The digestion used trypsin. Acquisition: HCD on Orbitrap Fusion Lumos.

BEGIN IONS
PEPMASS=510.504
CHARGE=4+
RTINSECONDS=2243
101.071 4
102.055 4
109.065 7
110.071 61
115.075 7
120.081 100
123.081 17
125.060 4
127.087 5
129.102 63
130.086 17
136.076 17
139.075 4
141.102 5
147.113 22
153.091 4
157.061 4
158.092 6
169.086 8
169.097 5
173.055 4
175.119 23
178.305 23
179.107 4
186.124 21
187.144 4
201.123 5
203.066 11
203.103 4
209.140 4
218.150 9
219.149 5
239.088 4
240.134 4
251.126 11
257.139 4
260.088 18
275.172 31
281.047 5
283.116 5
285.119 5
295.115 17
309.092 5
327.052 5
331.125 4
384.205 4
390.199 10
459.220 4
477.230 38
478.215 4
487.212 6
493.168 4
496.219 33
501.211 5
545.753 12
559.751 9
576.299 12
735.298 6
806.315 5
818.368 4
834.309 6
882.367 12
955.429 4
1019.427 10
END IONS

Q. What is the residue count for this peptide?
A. It has 19 residues.

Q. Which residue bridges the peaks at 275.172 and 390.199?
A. A residue mass of 115.027, that of aspartate (D), matches the observed gap of 115.027.

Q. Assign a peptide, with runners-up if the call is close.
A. {"GKTEGM(+15.99)DFHVVVFVSDGAK": 0.99}

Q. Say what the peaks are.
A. 120.081 is imm F, 129.102 is y1-H2O, 110.071 is imm H, 477.230 is y5, 275.172 is y3, 147.113 is y1, 186.124 is b2, 260.088 is SDG internal, 130.086 is y1-NH3, 576.299 is y6, 882.367 is b8, 203.066 is SD internal, 1019.427 is b9, 390.199 is y4, 559.751 is b10++, 218.150 is y2, 735.298 is b7, 169.097 is b2-NH3, 501.211 is b9-H2O++, 201.123 is y2-NH3, 955.429 is b9-CH4SO, 173.055 is DG internal, 102.055 is imm E, 818.368 is b8-CH4SO, 331.125 is SDGA internal, 459.220 is y5-H2O, 384.205 is FHV internal

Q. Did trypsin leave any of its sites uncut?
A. 1 in total, after K2.

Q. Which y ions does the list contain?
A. y1, y2, y3, y4, y5 and y6.

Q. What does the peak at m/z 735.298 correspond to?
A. mz=735.298; ion=b7; description=the first 7 residues (GKTEGMD), charge 1+